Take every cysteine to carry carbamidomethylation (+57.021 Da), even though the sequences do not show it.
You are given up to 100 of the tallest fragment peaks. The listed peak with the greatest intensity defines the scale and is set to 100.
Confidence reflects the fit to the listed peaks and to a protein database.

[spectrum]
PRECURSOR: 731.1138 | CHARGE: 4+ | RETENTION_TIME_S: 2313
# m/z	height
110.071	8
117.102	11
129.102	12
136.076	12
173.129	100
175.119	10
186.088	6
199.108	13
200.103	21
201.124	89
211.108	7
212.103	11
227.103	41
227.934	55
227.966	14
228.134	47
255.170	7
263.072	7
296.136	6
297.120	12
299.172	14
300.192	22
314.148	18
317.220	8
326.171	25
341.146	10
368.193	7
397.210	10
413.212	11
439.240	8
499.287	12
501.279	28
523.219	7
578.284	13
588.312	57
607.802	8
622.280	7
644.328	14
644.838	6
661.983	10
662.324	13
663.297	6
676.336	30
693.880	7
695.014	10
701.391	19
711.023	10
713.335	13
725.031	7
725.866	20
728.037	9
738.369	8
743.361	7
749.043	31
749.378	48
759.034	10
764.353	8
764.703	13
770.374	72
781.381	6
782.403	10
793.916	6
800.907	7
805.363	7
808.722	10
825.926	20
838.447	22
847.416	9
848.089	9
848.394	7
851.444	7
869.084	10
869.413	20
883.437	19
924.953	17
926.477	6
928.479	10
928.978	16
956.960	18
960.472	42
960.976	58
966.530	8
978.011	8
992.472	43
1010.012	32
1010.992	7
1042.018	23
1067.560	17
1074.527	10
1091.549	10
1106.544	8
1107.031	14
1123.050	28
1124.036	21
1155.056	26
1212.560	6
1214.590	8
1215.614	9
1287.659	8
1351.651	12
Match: SLVQANPEVAM[Oxidation]DSIVHM[Oxidation]TQHISPTQR (almost certain, 99%)
PTMs: oxidation on M11 and oxidation on M17; Chemical formula: C122H201N37O42S2; Calculated monoisotopic mass: 2920.4171 Da; Error: +3.1 ppm; Explained intensity: 67%; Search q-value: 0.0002; Precursor neutral mass: 2920.426 Da; Order taken from the database: S1-L2, Q4-A5, T18-Q19, P23-Q25
Matched peaks: 110.071 = imm. H; 173.129 = a2; 175.119 = y1; 186.088 = internal AN; 199.108 = internal PT; 200.103 = internal QA; 201.124 = b2; 212.103 = internal NP; 227.103 = internal PE; 228.134 = internal VQ; 263.072 = internal M[Oxidation]D; 299.172 = internal VQA; 300.192 = b3; 314.148 = internal QAN; 326.171 = internal PEV; 341.146 = internal NPE; 397.210 = internal PEVA; 413.212 = internal VQAN; 499.287 = b5; 501.279 = y4; 588.312 = y5; 607.802 = y10++; 644.328 = y11-CH4SO++; 661.983 = y17+++; 662.324 = y17+++ 13C; 676.336 = y11++; 695.014 = y18+++; 701.391 = y6; 725.866 = y12++; 770.374 = y20+++; 782.403 = y13++; 825.926 = y14++; 838.447 = y7; 851.444 = y15-CH4SO++; 883.437 = y15++; 924.953 = y16-CH4SO++; 956.960 = y16++; 960.472 = y17-CH4SO++; 960.976 = y17-CH4SO++ 13C; 992.472 = y17++; 1010.012 = y18-CH4SO++; 1042.018 = y18++; 1067.560 = y9; 1074.527 = y19-CH4SO++; 1106.544 = y19++; 1123.050 = y20-CH4SO++; 1155.056 = y20++; 1214.590 = y10; 1287.659 = y11-CH4SO; 1351.651 = y11

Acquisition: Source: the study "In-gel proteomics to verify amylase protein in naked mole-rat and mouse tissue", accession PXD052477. Species listed for the study: Mus musculus and Heterocephalus glaber. Sample conditions: extract: in-gel tryptic digest. The digesting enzyme was trypsin. Instrument = Orbitrap Exploris 480; fragmentation = HCD.